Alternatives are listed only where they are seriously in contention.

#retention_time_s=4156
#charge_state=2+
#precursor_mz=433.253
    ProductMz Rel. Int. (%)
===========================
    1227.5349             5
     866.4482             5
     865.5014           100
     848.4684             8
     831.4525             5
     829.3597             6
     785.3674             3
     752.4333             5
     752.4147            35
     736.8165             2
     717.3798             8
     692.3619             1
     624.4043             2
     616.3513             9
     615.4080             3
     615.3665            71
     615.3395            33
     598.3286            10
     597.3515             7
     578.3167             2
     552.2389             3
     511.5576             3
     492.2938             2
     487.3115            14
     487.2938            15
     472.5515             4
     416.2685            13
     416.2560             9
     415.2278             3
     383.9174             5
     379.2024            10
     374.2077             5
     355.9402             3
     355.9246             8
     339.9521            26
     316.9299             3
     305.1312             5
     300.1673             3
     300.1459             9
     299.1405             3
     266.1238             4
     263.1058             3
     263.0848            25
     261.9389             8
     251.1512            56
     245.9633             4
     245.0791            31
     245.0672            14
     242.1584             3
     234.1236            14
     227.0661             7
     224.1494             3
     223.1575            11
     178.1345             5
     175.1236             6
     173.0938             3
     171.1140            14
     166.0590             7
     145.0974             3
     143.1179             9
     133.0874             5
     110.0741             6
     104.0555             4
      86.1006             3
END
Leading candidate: LHQIQAR
Estimated confidence: 90%
Monoisotopic mass: 864.4930 Da | Share of listed intensity explained: 45% | Bond coverage: 4 of 6 | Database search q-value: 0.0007 | Protein match: Trigger factor (tig, P56420) | Residues: 241-247 | Observed mass: 864.491 Da | Residues whose order the peaks leave open: Q5-R7
Interpreted peaks:
865.50 prec+
615.37 y5+
251.15 b2+
752.41 y6+
487.29 y4+
223.16 a2+
379.20 b3+
598.33 y5-NH3+
110.07 immonium H
374.21 y3+
492.29 b4+

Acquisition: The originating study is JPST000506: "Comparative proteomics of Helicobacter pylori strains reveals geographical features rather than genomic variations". The sample: organism: Helicobacter pylori. The peptides come from proteins digested with trypsin.